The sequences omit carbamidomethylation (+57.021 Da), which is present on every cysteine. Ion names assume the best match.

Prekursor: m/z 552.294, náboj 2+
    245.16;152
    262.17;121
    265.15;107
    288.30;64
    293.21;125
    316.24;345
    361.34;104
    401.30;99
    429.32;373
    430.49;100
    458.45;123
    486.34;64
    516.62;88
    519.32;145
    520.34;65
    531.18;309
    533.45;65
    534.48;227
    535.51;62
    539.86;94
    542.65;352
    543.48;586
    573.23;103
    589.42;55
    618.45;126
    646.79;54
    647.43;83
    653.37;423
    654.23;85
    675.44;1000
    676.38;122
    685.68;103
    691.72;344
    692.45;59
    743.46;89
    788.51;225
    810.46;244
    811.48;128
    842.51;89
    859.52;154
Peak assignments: y7 (675.44), precursor-H2O(2+) (543.48), b4 (429.32), b3 (316.24), y8 (788.51), y9 (859.52), b2 (245.16), y6 (618.45), y7 isotope (676.38), y2 (262.17), y3 (361.34), b6 (573.23), a4 (401.30), b8 (743.46), b9 (842.51), b5 (486.34), a3 (288.30)
Leading candidate: DEALGSGLVSR (99%)
Modified residues: none
Formula: C45H78N14O18
Monoisotopic mass: 1102.5619 Da
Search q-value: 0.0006
Source protein: Delta(3,5)-Delta(2,4)-dienoyl-CoA isomerase, mitochondrial (ECH1, Q13011)
Species: Homo sapiens
Order not shown by the fragments: D1-E2, G7-L8, S10-R11

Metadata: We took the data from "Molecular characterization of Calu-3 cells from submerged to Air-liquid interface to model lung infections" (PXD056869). The analysed material came from Homo sapiens. The sample: strain: Calu-3; material: lung epithelial cells. Digested with trypsin. The fragmentation method was CID, and the measurements were made on LTQ Orbitrap Velos. Fragment tolerance: 0.5 m/z.